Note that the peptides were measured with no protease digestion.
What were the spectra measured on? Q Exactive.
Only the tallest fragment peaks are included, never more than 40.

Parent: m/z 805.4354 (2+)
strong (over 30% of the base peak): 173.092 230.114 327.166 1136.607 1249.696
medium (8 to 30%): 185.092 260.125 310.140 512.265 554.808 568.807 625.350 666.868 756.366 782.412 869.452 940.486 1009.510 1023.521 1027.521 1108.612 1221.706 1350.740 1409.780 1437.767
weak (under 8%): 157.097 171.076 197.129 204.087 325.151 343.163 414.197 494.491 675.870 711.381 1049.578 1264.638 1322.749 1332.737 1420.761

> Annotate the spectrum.
173.092 y2, 1136.607 b11, 1249.696 b12, 568.807 b11++, 1437.767 b14, 260.125 y3, 185.092 b2, 1409.780 a14, 1023.521 b10, 666.868 b13-H2O++, 1350.740 b13, 1108.612 a11, 512.265 b10++, 782.412 b7, 625.350 b12++, 1322.749 a13, 711.381 b6, 157.097 a2, 1332.737 b13-H2O, 343.163 y4-H2O, 675.870 b13++

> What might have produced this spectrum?
SPEQIRAPSGIITSPG (near certain, 99%)

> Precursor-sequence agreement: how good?
Since the calculated m/z is 805.4308, the error works out to +5.7 ppm.

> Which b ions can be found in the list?
b2, b6, b7, b10, b11, b12, b13 and b14.